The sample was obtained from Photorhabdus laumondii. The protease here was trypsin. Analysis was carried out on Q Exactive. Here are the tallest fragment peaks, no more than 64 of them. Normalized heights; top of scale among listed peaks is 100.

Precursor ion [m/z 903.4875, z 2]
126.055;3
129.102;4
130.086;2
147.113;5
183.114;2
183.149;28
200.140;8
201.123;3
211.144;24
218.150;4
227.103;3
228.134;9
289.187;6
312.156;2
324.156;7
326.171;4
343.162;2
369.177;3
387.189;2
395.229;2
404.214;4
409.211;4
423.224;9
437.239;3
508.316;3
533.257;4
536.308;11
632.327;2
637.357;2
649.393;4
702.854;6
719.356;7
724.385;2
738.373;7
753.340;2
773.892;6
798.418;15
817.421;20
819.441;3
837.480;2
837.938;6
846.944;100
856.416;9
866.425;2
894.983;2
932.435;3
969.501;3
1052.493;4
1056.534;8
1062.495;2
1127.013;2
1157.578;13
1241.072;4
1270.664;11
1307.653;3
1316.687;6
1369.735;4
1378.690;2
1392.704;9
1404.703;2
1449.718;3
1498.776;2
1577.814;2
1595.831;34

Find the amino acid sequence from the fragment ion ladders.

The precursor at m/z 903.4875 with charge 2+ has a neutral mass of 1804.960 Da.

y series, read from the C-terminus, starting from water plus a proton (19.018):
y1 147.113: +128.095 = K
y2 218.150: +71.037 = A
y3 289.187: +71.037 = A
y4 404.214: +115.027 = D
y5 533.257: +129.043 = E
y6 632.327: +99.070 = V
y7 719.356: +87.029 = S
y8 856.416: +137.060 = H
y9 969.501: +113.085 = L/I
y10 1056.534: +87.033 = S
y11 1157.578: +101.044 = T
y12 1270.664: +113.086 = L/I
y13 1369.735: +99.071 = V
y14 1498.776: +129.041 = E
y15 1595.831: +97.055 = P
How far from the last y ion to MH+? 210.14 = maybe L/I + P; order not shown

From the N-terminus, the b series, with one proton (1.007) as its origin:
b2 211.144: +210.137 = maybe L/I + P; order not shown
b4 437.239: +226.095 = maybe E + P; order not shown
b5 536.308: +99.069 = V
b6 649.393: +113.085 = L/I
b8 837.480: +188.087 = maybe S + T; order not shown

What the steps support is [210.137]PEVLTSLHSVEDAAK; they leave the rest open. Any L could be I.

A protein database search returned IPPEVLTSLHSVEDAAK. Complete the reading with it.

IP accounts for the 210.137 gap (calc. 210.137).
Calculated mass 1804.957 Da; observed 1804.960 Da.

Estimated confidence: 0.99
Peak identities: 147.113 y_1 | 218.150 y_2 | 289.187 y_3 | 404.214 y_4 | 533.257 y_5 | 632.327 y_6 | 719.356 y_7 | 856.416 y_8 | 969.501 y_9 | 1056.534 y_10 | 1157.578 y_11 | 1270.664 y_12 | 1369.735 y_13 | 1498.776 y_14 | 1595.831 y_15 | 798.418 y_15^2 | 846.944 y_16^2 | 211.144 b_2 | 437.239 b_4 | 536.308 b_5 | 649.393 b_6 | 837.480 b_8 | 637.357 b_12^2 | 129.102 y_1-H2O | 130.086 y_1-NH3 | 200.140 y_2-H2O | 201.123 y_2-NH3 | 387.189 y_4-NH3 | 1577.814 y_15-H2O | 837.938 y_16-H2O^2 | 183.149 a_2 | 508.316 a_5 | 227.103 int PE | 324.156 int PPE | 326.171 int PEV | 423.224 int PPEV